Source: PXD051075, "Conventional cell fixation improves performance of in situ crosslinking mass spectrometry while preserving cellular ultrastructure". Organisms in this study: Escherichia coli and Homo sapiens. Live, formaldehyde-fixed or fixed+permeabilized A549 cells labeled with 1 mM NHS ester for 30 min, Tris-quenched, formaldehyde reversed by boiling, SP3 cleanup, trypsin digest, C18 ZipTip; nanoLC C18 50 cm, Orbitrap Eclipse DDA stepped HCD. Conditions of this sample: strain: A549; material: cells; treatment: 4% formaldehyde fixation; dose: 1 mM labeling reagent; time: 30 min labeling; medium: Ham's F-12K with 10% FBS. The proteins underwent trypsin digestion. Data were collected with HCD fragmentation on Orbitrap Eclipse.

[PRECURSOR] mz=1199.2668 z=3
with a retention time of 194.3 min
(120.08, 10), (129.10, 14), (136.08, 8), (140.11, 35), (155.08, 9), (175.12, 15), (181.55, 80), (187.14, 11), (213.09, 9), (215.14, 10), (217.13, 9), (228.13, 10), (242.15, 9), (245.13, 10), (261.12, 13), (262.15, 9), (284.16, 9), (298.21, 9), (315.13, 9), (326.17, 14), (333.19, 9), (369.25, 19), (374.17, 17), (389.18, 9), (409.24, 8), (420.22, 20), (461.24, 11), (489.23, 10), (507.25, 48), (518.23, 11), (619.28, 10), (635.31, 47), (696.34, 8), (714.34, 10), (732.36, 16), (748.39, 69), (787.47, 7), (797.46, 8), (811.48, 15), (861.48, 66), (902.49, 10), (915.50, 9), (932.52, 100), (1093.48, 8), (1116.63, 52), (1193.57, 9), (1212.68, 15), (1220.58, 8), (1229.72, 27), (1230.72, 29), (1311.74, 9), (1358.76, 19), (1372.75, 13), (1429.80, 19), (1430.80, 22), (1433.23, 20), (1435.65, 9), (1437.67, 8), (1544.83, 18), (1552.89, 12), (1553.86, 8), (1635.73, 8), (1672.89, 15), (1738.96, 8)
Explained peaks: 175.12 (y1); 262.15 (y2); 333.19 (y3); 420.22 (y4); 507.25 (y5); 635.31 (y6); 748.39 (y7); 861.48 (y8); 932.52 (y9); 1116.63 (y10); 1229.72 (y11); 1358.76 (y12); 1429.80 (y13); 1544.83 (y14); 1672.89 (y15); 215.14 (b2); 732.36 (b7); 1220.58 (b11); 245.13 (y2-NH3); 284.16 (b3-H2O); 714.34 (b7-H2O); 187.14 (a2); 155.08 (internal GP); 213.09 (internal PD); 228.13 (internal VQ); 242.15 (internal LQ); 298.21 (internal LK(+56.03)); 315.13 (internal QDA); 326.17 (internal PDL); 369.25 (internal LK(+56.03)A); 374.17 (internal PFE); 389.18 (internal SGPF); 489.23 (internal PDLY); 120.08 (imm(F)); 136.08 (imm(Y)); 1230.72 (y11 isotope); 1430.80 (y13 isotope)
Proposed sequence: ITSGPFEPDLYKSEMEVQDAELK(+56.03)ALLQSSASR (90%)
Calculated mass: 3594.7763 Da
Mass error: +0.6 ppm
Cleavages seen: 18 of 31
Source protein: Proliferation-associated protein 2G4 (PA2G4, Q9UQ80)
Location: 333-364
Species: Homo sapiens
Observed mass: 3594.779 Da
Stretches of unproven order: I1-T2, S3-E7, P8-Y11, K12-V17